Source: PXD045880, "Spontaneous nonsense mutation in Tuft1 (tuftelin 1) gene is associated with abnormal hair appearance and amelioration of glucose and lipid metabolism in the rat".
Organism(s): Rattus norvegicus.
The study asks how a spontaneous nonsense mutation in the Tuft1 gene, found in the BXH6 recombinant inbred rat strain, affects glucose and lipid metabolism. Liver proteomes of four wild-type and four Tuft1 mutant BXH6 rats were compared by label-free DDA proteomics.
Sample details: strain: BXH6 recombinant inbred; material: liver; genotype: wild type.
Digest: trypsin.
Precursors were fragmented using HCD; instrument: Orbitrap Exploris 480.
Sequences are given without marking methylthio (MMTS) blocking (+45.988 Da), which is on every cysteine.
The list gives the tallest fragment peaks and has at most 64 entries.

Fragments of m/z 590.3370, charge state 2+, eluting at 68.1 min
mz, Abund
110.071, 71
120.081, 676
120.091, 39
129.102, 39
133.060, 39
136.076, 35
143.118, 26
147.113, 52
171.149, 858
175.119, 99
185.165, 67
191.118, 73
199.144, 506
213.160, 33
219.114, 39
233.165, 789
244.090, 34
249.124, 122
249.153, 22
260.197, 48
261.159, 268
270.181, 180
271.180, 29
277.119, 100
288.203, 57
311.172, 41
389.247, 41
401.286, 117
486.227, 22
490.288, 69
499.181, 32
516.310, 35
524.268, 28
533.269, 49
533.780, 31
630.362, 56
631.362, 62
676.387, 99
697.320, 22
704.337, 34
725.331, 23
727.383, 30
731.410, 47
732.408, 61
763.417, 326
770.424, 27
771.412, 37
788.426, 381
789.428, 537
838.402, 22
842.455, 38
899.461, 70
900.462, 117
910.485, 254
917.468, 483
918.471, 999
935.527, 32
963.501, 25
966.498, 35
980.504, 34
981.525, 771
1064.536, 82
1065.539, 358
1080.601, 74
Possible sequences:
1) VVAFSSVTELK (99%)
Formula: C54H90N12O17; Calculated monoisotopic mass: 1178.6547 Da; Mass error: +4.0 ppm; Matched intensity: 40%; Observed mass: 1178.659 Da; Order not fixed by the main ion series: S6-V7, T8-E9
Peak labels:
y1 +K 147.11
y2 +L 260.20
y4 +TE 490.29
y6 +SV 676.39
y7 +S 763.42
y8 +F 910.49
y9 +A 981.53
y10 +V 1080.60
b2 +VV 199.14
b3 +A 270.18
y1-H2O 129.10
y9-H2O 963.50
a2 171.15
immonium F 120.08
Apparently also in the isolation window: IFEGTNDILR, 2+, precursor 589.31. Ions: y1 175.12, b2 261.16, y2 288.20, y3 401.29, y4 516.31, y6 731.41, y7 788.43, y8 917.47, y9 1064.54